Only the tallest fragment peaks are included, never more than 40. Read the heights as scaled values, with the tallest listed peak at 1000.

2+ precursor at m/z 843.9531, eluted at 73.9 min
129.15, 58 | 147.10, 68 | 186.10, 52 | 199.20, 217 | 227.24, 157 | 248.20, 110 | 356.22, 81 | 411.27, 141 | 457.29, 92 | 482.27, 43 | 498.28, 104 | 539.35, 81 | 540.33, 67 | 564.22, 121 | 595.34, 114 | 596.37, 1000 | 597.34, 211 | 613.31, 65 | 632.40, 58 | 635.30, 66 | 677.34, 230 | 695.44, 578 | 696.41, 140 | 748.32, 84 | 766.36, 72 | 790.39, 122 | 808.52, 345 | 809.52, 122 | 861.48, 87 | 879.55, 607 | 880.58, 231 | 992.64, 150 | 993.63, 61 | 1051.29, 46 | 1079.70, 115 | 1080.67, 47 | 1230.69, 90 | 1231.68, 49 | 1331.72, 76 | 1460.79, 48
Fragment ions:
- y(1), 147.10
- y(2), 248.20
- y(3), 411.27
- y(4), 539.35
- y(5), 596.37
- y(6), 695.44
- y(7), 808.52
- y(8), 879.55
- y(9), 992.64
- y(10), 1079.70
- y(11), 1230.69
- y(12), 1331.72
- y(13), 1460.79
- b(2), 227.24
- b(3), 356.22
- b(4), 457.29
- y(1)-H2O, 129.15
- b(6)-H2O, 677.34
- b(7)-H2O, 790.39
- b(8)-H2O, 861.48
- a(2), 199.20
- y(5) iso1, 597.34
- y(6) iso1, 696.41
- y(7) iso1, 809.52
- y(8) iso1, 880.58
- y(9) iso1, 993.63
- y(10) iso1, 1080.67
- y(11) iso1, 1231.68
Putative peptide: LLETC(triox)SIALVGKYTK - fairly high, 90%
Molecular formula: C74H127N17O25S; Calculated monoisotopic mass: 1685.8910 Da; Precursor error: +0.4 ppm; Bonds covered: 13 of 14; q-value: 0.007; Protein's organism: Homo sapiens; Neutral mass: 1685.892 Da

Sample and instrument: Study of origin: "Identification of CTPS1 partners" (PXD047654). The biological material was derived from Homo sapiens. Sample details: strain: HEK293T; material: cells; extract: GFP-Trap immunoprecipitate, on-bead tryptic digest. The proteins had been digested by trypsin. Instrument: Orbitrap Fusion (fragmentation by HCD). Fragment m/z values are accurate only to about 0.5.